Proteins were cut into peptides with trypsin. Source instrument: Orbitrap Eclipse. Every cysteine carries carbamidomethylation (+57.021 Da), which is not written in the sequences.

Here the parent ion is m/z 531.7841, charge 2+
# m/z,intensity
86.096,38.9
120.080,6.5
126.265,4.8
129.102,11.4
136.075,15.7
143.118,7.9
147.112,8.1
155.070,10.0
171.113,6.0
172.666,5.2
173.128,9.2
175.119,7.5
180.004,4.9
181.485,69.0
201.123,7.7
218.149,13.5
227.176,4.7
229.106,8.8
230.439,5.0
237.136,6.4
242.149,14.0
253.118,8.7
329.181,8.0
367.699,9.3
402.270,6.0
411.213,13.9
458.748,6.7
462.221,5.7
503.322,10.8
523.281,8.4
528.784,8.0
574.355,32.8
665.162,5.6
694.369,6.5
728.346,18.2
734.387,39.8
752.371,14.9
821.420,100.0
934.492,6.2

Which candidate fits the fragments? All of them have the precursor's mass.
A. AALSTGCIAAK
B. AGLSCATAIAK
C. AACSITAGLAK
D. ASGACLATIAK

Answer B: AGLSCATAIAK.

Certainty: firm, 99%
Identified fragments: 86.096 = imm L/I | 129.102 = y1-H2O | 143.118 = int GL-CO | 147.112 = y1 | 171.113 = int GL | 201.123 = y2-NH3 | 218.149 = y2 | 242.149 = b3 | 329.181 = b4 | 367.699 = y7++ | 402.270 = y4 | 411.213 = y8++ | 458.748 = y9-H2O++ | 503.322 = y5 | 574.355 = y6 | 734.387 = y7 | 821.420 = y8 | 934.492 = y9